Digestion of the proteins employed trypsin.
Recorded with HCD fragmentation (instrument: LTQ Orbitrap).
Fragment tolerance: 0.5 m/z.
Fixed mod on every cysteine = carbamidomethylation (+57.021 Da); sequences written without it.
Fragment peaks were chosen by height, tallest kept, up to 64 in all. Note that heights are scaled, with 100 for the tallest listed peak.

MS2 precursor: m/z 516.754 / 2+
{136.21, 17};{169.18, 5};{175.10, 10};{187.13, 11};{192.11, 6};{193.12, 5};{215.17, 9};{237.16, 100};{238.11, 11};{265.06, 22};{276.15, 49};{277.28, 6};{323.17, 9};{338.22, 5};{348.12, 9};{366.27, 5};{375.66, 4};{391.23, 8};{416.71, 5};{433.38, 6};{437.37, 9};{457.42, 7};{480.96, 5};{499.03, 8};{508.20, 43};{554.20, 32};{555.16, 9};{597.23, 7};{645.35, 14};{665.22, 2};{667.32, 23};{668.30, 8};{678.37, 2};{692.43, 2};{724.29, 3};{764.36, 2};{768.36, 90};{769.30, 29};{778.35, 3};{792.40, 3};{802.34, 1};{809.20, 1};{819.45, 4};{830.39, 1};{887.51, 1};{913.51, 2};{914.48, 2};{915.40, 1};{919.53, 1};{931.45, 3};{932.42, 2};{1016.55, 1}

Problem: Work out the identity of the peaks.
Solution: y1 (175.10) | y2 (276.15) | y3 (391.23) | y4 (554.20) | y5 (667.32) | y6 (768.36) | y7 (931.45) | b2 (265.06) | b3 (366.27) | y6-H2O++ (375.66) | y7-H2O (913.51) | b3-H2O (348.12) | a2 (237.16) | a3 (338.22) | parent-H2O++ (508.20) | Y immonium (136.21) | y4 iso1 (555.16) | y5 iso1 (668.30) | y6 iso1 (769.30) | y7 iso1 (932.42)

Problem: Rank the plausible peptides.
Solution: TYTIYDTR, probability 0.99

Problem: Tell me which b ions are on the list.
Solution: b2 and b3.

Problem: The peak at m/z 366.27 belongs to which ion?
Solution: The ion observed at m/z 366.27 is b3. It represents the first 3 residues (TYT), charge 1+.

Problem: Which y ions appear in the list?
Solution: y1, y2, y3, y4, y5, y6 and y7.